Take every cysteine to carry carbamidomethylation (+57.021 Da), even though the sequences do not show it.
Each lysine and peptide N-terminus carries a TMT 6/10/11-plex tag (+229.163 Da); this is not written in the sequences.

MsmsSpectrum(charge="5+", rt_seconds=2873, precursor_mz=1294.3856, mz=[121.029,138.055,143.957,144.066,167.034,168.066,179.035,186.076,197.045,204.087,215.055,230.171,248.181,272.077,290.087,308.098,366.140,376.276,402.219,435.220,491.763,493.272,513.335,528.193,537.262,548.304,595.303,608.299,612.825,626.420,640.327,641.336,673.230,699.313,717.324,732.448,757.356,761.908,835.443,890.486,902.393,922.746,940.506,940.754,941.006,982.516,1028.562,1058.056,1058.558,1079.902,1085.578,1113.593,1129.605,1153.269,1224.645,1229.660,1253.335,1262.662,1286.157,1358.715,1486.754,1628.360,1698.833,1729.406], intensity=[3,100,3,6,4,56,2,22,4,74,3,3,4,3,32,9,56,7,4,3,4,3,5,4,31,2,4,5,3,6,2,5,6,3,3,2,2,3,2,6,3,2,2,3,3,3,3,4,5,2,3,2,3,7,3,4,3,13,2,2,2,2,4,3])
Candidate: GDTHTQILEGLQFNLTQTSEADIHK, glycosylated (about 3211 Da of glycan, composition uncertain), taking the precursor as the M+2 isotope peak
Reliability: fairly high, 90%
Measured neutral mass: 6466.892 Da
Matched peaks:
- ox HexNAc fragment, 138.055
- ox HexNAc, 204.087
- ox HexHexNAc, 366.140
- ox HexNAc-2H2O, 168.066
- ox HexNAc-H2O, 186.076
- Y1(3+), 1153.269
- y1, 376.276
- ox HexNAc fragment, 144.066
- y3, 626.420
- b10(2+), 641.336
- y2, 513.335
- b2, 402.219
- ox Hex2HexNAc, 528.193
- b7(2+), 491.763
- b12(2+), 761.908
- Y1(2+), 1729.406
- Y0(3+), 1085.578
- b6(2+), 435.220
- intact tag, 230.171
- b9, 1224.645
- y8, 1129.605
- y7, 1028.562
- b9(2+), 612.825
- b7, 982.516
- b8(2+), 548.304
- y10, 1358.715
- b4, 640.327
- b13(2+), 835.443

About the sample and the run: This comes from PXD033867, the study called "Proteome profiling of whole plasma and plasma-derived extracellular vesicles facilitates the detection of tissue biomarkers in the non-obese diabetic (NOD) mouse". The sample was taken from Mus musculus. Sample conditions: strain: NOD; fraction: HiRIEF fraction 02. The digestion used trypsin. Instrument: Q Exactive HF; fragmentation: HCD.